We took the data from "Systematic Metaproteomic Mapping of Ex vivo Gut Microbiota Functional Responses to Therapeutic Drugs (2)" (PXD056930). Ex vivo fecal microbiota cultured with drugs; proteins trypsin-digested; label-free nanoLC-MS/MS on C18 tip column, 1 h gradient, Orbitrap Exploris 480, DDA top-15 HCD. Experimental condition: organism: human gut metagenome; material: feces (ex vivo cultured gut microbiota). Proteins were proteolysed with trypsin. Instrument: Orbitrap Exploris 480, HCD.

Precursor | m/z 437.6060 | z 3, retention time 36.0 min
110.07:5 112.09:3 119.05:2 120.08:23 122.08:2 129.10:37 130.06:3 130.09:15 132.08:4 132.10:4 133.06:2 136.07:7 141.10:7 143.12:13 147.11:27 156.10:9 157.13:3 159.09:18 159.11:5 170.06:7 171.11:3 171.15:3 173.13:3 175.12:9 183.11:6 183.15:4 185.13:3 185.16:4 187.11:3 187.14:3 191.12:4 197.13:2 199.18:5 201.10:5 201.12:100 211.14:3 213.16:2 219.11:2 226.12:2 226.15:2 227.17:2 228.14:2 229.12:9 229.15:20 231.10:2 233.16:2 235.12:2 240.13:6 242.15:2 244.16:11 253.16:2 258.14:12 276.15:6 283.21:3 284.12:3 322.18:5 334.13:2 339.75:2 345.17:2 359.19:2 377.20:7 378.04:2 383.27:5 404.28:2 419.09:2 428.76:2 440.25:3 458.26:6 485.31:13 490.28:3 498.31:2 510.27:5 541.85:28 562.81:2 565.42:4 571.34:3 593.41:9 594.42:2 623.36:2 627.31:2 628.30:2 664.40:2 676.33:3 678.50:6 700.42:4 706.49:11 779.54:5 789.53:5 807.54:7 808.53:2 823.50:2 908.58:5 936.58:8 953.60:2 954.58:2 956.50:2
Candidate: DILLRPIITEK (prob. 0.99)
Mods: none | Molecular formula: C60H107N15O17 | Calculated monoisotopic mass: 1309.7969 Da | Precursor error: -0.6 ppm | Intensity explained: 43% | Observed mass: 1309.796 Da
Marked peaks: y1 (147.11) | y2 (276.15) | y3 (377.20) | y4 (490.28) | y6 (700.42) | y8²⁺ (485.31) | y9²⁺ (541.85) | b2 (229.12) | y1-H2O (129.10) | y1-NH3 (130.09) | y2-H2O (258.14) | y3-H2O (359.19) | a2 (201.12) | internal LLR (383.27) | Imm-R-NH3 (112.09)